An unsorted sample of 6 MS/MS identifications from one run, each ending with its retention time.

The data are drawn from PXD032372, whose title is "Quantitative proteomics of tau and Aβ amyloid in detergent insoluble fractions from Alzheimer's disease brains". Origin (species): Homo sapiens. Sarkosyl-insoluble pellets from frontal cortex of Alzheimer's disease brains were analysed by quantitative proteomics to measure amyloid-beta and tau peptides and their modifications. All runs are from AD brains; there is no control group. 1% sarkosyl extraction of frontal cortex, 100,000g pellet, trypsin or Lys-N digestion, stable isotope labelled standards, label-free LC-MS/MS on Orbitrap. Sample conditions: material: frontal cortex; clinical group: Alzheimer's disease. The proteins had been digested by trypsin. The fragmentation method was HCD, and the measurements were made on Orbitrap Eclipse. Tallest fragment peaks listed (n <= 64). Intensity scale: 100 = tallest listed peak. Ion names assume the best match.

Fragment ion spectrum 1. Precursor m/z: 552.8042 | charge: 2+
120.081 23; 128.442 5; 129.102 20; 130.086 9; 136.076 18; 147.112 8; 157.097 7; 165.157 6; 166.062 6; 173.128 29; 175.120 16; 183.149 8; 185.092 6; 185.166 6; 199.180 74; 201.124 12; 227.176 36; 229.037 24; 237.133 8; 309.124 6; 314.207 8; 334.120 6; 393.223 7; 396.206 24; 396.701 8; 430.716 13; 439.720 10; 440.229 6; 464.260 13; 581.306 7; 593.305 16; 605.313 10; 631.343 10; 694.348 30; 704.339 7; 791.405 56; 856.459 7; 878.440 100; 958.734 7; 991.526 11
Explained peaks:
y1 +R: 175.120
y3 +FA: 393.223
y4 +A: 464.260
y5 +E: 593.305
y6 +T: 694.348
y7 +P: 791.405
y7^2+: 396.206
y8 +S: 878.440
y8^2+: 439.720
y9 +L: 991.526
b2 +LL: 227.176
b3 +S: 314.207
y8-18^2+: 430.716
a2: 199.180
int. SP-28: 157.097
int. LS-28: 173.128
int. SP: 185.092
int. LS: 201.124
immonium F: 120.081
Putative peptide: LLSPTEAFAR
Confidence in the match: 99%
Could also be: nothing close
Retention time: 65.0 min

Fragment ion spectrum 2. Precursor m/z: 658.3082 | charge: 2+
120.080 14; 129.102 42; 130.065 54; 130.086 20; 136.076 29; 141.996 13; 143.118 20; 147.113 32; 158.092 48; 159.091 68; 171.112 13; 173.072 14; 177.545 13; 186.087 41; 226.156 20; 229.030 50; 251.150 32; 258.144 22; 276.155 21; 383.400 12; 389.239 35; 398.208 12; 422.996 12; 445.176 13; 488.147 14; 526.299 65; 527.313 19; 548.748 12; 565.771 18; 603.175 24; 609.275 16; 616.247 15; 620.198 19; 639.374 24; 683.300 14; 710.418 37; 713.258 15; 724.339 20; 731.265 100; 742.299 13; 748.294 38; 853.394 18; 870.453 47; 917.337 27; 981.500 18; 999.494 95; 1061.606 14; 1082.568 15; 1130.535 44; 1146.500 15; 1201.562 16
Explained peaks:
y1 +K: 147.113
y2 +E: 276.155
y3 +L: 389.239
y4 +H: 526.299
y5 +L: 639.374
y6 +A: 710.418
y7 +C[+57.0215]: 870.453
y8 +E: 999.494
y9 +M: 1130.535
y9^2+: 565.771
y10 +A: 1201.562
b2 +NA: 186.087
y1-18: 129.102
y1-17: 130.086
y2-18: 258.144
a2: 158.092
int. LH: 251.150
Putative peptide: NAMEC[+57.0215]ALHLEK
Confidence in the match: 99%
Could also be: nothing close
Retention time: 94.3 min

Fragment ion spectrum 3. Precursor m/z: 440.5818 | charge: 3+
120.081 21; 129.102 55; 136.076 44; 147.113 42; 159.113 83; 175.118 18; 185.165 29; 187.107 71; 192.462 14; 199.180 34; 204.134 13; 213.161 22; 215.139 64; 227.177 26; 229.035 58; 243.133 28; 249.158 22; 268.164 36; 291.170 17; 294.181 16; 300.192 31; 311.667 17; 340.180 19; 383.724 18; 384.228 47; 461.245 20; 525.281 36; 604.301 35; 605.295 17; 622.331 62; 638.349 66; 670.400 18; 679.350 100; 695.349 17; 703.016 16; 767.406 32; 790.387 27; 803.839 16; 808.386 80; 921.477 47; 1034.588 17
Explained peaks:
y1 +K: 147.113
y2 +G: 204.134
y3 +S: 291.170
y5 +PH: 525.281
y6 +P: 622.331
y6^2+: 311.667
y7 +G: 679.350
y7^2+: 340.180
y8 +E: 808.386
y9 +L: 921.477
y9^2+: 461.245
b2 +VS: 187.107
y1-18: 129.102
y6-17: 605.295
y8-18: 790.387
b3-18: 268.164
a2: 159.113
int. VL-28: 185.165
int. LL-28: 199.180
int. VL: 213.161
int. LE-28: 215.139
int. LL: 227.177
int. LE: 243.133
int. SVL: 300.192
Putative peptide: VSVLLEGPPHSGK
Confidence in the match: 99%
Could also be: nothing close
Retention time: 45.0 min

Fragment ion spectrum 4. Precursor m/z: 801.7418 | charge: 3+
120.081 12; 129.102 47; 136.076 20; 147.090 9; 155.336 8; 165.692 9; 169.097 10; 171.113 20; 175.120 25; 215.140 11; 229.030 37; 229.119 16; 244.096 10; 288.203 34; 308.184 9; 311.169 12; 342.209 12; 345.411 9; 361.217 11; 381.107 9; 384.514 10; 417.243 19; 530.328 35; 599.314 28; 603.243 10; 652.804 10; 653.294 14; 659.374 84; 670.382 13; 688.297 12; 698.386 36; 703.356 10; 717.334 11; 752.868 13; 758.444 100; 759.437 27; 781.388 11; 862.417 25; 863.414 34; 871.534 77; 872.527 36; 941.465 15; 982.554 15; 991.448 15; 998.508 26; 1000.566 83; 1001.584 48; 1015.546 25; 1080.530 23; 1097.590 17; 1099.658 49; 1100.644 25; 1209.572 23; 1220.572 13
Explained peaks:
y1 +R: 175.120
y2 +I: 288.203
y3 +E: 417.243
y4 +L: 530.328
y5 +E: 659.374
y6 +V: 758.444
y7 +L: 871.534
y8 +E: 1000.566
b3 +VNK: 342.209
b6 +ADA: 599.314
b7 +V: 698.386
b9 +QD: 941.465
b12^2+ +SEM[+15.9949]: 652.804
y8-18: 982.554
a7: 670.382
int. AV: 171.113
int. VE: 229.119
Putative peptide: VNKADAVQDSEM[+15.9949]VELVELEIR
Confidence in the match: 99%
Could also be: nothing close
Retention time: 81.4 min

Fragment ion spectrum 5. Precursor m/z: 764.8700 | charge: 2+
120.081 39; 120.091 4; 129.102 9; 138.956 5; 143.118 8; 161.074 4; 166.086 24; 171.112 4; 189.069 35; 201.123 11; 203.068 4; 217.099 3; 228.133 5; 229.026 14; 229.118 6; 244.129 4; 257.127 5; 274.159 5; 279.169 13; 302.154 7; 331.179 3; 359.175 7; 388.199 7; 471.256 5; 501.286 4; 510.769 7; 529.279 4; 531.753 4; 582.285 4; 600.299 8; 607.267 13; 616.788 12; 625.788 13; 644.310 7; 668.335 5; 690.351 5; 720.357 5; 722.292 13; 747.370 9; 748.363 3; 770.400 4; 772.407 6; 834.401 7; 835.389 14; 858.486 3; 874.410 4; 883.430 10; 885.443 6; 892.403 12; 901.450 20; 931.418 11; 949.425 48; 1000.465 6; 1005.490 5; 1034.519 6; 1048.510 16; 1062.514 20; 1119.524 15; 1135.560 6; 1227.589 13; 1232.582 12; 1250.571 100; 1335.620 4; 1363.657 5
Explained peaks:
y1 +F: 166.086
y2 +I: 279.169
y7: 885.443
y8 +D: 1000.465
y11 +GGL: 1227.589
b2 +MG: 189.069
b3 +I: 302.154
b4 +G: 359.175
b6 +GL: 529.279
b7 +D: 644.310
b8 +K: 772.407
b9 +E: 901.450
b10 +F: 1048.510
b11 +S: 1135.560
b12 +D: 1250.571
b12^2+: 625.788
b13 +I: 1363.657
y13-18^2+: 690.351
b9-18: 883.430
b12-18: 1232.582
b12-18^2+: 616.788
a2: 161.074
a3: 274.159
a4: 331.179
a6: 501.286
int. GI-28: 143.118
int. GI: 171.112
int. LD-28: 201.123
int. SD: 203.068
int. GIG: 228.133
int. LD: 229.118
int. DK: 244.129
immonium F: 120.081
Putative peptide: MGIGGLDKEFSDIF
Confidence in the match: 99%
Could also be: nothing close
Retention time: 105.3 min

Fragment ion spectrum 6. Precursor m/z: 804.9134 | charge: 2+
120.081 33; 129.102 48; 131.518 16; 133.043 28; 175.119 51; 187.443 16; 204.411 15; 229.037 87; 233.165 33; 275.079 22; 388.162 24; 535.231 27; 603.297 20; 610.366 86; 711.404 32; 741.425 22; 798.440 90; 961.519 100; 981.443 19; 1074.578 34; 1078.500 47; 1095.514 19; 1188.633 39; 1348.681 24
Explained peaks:
y1 +R: 175.119
y6: 610.366
y7 +T: 711.404
y8 +S: 798.440
y9 +Y: 961.519
y10 +L: 1074.578
y11 +N: 1188.633
y12 +C[+57.0215]: 1348.681
b4: 535.231
b8-18: 981.443
b9-18: 1078.500
a2: 233.165
int. C[+57.0215]N: 275.079
int. C[+57.0215]NL: 388.162
immonium F: 120.081
immonium C(cam): 133.043
Putative peptide: IFC[+57.0215]NLYSTPGPAIR
Confidence in the match: 99%
Could also be: nothing close
Retention time: 76.4 min